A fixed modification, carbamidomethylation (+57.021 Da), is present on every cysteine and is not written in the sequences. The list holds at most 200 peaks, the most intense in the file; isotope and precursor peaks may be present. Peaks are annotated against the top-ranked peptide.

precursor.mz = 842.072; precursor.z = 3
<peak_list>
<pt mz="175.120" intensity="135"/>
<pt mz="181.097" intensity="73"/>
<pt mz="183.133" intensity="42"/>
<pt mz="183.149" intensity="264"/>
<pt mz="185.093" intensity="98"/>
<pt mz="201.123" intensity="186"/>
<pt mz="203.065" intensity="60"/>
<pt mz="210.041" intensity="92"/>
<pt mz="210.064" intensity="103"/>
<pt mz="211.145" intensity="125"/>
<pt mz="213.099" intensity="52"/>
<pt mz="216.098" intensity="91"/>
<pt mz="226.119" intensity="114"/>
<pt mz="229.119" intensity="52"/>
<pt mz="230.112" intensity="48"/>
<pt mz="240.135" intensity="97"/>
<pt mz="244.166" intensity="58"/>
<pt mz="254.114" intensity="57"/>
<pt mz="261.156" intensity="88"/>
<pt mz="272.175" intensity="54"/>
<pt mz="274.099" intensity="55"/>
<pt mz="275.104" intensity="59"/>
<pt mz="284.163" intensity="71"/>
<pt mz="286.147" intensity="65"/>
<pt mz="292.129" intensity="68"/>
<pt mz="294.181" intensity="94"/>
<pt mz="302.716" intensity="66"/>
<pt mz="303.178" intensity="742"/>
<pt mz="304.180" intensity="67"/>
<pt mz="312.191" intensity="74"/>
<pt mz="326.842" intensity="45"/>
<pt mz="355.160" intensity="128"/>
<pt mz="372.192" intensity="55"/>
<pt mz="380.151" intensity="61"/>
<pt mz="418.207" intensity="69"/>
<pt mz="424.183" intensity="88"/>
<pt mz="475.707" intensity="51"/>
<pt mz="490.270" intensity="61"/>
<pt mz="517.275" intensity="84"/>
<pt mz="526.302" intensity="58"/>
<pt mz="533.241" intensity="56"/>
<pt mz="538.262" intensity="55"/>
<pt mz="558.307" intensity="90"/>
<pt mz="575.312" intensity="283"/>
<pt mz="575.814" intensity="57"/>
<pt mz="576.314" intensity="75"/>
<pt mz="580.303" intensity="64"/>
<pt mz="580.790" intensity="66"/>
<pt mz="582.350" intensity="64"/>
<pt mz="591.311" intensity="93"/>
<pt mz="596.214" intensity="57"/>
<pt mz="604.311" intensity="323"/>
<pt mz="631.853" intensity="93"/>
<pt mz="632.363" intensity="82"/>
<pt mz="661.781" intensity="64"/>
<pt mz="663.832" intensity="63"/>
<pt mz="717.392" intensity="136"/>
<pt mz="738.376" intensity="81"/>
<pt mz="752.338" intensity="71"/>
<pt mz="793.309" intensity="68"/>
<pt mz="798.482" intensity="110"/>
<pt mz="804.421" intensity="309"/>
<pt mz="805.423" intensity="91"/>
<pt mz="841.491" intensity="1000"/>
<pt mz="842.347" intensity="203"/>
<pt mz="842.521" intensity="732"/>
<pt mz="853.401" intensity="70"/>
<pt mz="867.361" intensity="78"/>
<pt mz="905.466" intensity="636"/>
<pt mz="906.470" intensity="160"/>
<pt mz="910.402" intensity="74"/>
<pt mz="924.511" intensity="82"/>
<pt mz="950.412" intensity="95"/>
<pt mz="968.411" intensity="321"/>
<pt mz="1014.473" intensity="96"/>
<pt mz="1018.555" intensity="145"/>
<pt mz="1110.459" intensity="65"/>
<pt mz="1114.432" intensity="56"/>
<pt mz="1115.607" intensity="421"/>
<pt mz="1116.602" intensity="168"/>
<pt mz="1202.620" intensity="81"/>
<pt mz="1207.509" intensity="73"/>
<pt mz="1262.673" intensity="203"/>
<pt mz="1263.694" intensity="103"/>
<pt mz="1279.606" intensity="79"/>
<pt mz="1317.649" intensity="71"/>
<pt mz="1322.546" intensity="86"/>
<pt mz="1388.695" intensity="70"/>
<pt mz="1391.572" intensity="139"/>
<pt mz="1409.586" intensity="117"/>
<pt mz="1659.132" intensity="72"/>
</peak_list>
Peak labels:
y1: 175.12
int. PI-CO: 183.15
int. SP: 185.09
int. SL: 201.12
int. DS: 203.07
int. PI: 211.15
b2: 216.10
int. DI: 229.12
int. PAA: 240.14
y2-NH3: 286.15
int. PIT-H2O: 294.18
y2: 303.18
y2 M+1: 304.18
int. PIT: 312.19
int. PAAD: 355.16
y3: 418.21
b9-H2O++: 475.71
y4: 517.28
b10++: 533.24
y10++: 558.31
y5: 604.31
b13++: 661.78
y6: 717.39
b7: 752.34
y7: 804.42
y7 M+1: 805.42
b8: 867.36
y8: 905.47
y8 M+1: 906.47
b9-H2O: 950.41
b9: 968.41
y9: 1018.56
y10: 1115.61
y10 M+1: 1116.60
y11: 1202.62
y12: 1317.65
b13: 1322.55
y13: 1388.70
b14-H2O: 1391.57
b14: 1409.59
Proposed peptide: TNGDIHNDTPAADSPITSLSVDQR
Estimated probability: 99%
Molecular formula: C103H166N32O42 | Intensity explained: 52% | Bonds covered: 18 of 23 | From protein: WD_REPEATS_REGION domain-containing protein (CELE_Y45F10D.7, O62477) | Residues the ladder does not order: T1-N2, G3-N7

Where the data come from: Species in the dataset: Caenorhabditis elegans and Homo sapiens. The digesting enzyme was trypsin. Instrument: Q Exactive HF; fragmentation: HCD.